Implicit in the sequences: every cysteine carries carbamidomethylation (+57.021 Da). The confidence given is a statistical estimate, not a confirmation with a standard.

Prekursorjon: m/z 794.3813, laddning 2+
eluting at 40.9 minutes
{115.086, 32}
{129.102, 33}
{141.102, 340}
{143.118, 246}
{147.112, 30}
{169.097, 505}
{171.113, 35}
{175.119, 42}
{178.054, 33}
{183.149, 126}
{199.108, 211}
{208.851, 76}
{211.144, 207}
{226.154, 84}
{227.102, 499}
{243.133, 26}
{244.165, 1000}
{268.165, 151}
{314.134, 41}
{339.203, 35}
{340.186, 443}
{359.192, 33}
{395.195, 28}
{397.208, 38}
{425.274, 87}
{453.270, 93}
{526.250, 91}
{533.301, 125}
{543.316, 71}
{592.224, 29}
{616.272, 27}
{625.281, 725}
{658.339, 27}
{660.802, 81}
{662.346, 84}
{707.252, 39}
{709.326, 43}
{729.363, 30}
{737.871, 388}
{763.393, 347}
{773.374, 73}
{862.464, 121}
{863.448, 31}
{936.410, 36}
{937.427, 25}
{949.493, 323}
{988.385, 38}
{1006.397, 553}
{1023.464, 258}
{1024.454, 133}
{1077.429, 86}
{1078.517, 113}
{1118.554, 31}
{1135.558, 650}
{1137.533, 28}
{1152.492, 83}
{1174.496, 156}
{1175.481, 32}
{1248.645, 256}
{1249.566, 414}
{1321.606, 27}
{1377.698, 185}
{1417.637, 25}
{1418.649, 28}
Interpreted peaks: 244.165 is y2, 625.281 is y11 2+, 1249.566 is y11, 1023.464 is y9, 143.118 is a2, 268.165 is b3, 226.154 is y2-H2O, 1152.492 is y10, 660.802 is y12 2+, 773.374 is y7, 543.316 is y5, 709.326 is y13 2+, 314.134 is int PES, 707.252 is int PESYDD, 397.208 is int LADP, 171.113 is b2, 339.203 is b4, 129.102 is y1-H2O, 359.192 is y3, 147.112 is y1, 592.224 is int PESYD, 1418.649 is y13 M+1, 395.195 is int PAPE, 658.339 is y6, 616.272 is y11-H2O 2+, 1417.637 is y13
Top candidate: GIPAPESYDDLADPK
Reliability: 99%
Modifications: none; Elemental formula: C70H106N16O26; Mass error: +1.0 ppm; Cleavages seen: 11 of 14; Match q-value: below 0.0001; Protein match: Thiamine ABC transporter periplasmic protein (RAM_41315, A0A9R0P5P1); Species: Amycolatopsis mediterranei
Probably co-isolated: LPELGESVTEGTVTR/2 at m/z 794.41, with 175.119 is y1, 211.144 is b2, 340.186 is b3, 453.270 is b4, 533.301 is y5, 662.346 is y6, 763.393 is y7, 862.464 is y8, 949.493 is y9, 1135.558 is y11, 1248.645 is y12

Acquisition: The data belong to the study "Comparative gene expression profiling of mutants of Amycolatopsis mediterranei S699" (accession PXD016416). The sample analysed here came from Amycolatopsis mediterranei S699. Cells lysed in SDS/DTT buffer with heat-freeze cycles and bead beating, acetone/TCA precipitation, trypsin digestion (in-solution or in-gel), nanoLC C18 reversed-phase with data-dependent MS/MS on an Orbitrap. Sample details: material: cells. Peptides were produced with trypsin as the protease. What were the spectra measured on? Q Exactive.